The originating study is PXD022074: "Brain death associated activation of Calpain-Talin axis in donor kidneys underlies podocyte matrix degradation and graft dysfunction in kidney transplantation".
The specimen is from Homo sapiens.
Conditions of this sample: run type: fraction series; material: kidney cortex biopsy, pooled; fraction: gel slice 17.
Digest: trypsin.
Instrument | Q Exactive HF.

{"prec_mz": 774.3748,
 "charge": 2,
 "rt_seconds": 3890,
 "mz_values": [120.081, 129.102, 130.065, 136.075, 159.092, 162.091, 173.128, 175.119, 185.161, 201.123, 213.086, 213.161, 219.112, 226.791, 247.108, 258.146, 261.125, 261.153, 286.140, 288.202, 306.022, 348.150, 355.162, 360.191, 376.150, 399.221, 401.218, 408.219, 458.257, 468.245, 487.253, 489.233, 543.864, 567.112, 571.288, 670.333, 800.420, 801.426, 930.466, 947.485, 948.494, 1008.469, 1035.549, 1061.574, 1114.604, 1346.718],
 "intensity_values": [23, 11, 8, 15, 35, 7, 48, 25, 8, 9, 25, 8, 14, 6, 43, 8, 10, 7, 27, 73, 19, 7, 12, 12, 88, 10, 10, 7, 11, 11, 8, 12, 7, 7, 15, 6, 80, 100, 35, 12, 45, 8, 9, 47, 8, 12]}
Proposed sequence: [+26.0157]-YGELEPYVYFNK
Estimated probability: 90%
Monoisotopic mass: 1546.7344 Da | Bonds covered: 7 of 11 | Species: Homo sapiens | Measured neutral mass: 1546.735 Da
Labelled peaks: 120.081 -> imm F | 129.102 -> y1-H2O | 136.075 -> imm Y | 162.091 -> a1 | 219.112 -> a2 | 247.108 -> b2 | 261.153 -> y2 | 348.150 -> a3 | 360.191 -> internal PYV | 376.150 -> b3 | 408.219 -> y3 | 489.233 -> b4 | 571.288 -> y4 | 930.466 -> y7